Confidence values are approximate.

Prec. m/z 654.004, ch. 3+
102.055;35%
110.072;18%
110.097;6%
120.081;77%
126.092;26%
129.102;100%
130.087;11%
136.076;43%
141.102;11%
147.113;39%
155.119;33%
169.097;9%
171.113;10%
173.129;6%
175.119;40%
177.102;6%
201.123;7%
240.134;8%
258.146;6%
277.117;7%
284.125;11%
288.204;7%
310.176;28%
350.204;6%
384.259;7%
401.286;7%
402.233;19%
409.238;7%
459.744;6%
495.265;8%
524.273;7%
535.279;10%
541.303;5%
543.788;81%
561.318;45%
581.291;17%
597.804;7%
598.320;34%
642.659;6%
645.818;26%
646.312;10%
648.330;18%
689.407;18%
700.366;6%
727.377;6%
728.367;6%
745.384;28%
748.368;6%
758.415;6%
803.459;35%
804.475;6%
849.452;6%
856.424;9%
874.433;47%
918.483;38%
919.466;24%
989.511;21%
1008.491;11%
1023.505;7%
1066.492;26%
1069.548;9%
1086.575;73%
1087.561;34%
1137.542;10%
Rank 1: [Delta:H(2)C(2)]-KGTVEGFEPADNKC[Carbamidomethyl]LLR - 70%
Observed mass: 1958.990 Da
Fragment annotation: 175.12 is y1, 288.20 is y2, 401.29 is y3, 561.32 is y4, 689.41 is y5, 803.46 is y6, 402.23 is y6^2, 918.48 is y7, 459.74 is y7^2, 989.51 is y8, 495.27 is y8^2, 1086.58 is y9, 543.79 is y9^2, 155.12 is b1, 541.30 is b5, 598.32 is b6, 745.38 is b7, 874.43 is b8, 384.26 is y3-NH3, 1069.55 is y9-NH3, 535.28 is y9-NH3^2, 524.27 is b5-NH3, 581.29 is b6-NH3, 727.38 is b7-H2O, 728.37 is b7-NH3, 856.42 is b8-H2O, 648.33 is precursor-NH3^3, 141.10 is PA-CO internal, 169.10 is PA internal, 173.13 is TV-CO internal, 201.12 is TV internal, 240.13 is GTV-H2O internal, 258.15 is GTV internal, 277.12 is FE internal, 284.13 is PAD internal, 102.06 is Imm-E, 120.08 is Imm-F

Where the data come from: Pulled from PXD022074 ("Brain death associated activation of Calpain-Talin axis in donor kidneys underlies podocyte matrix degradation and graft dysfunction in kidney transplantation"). Species: Homo sapiens. The sample: run type: fraction series; material: kidney cortex biopsy, pooled; fraction: gel slice 22. Enzyme: trypsin. Acquisition was done on Q Exactive HF.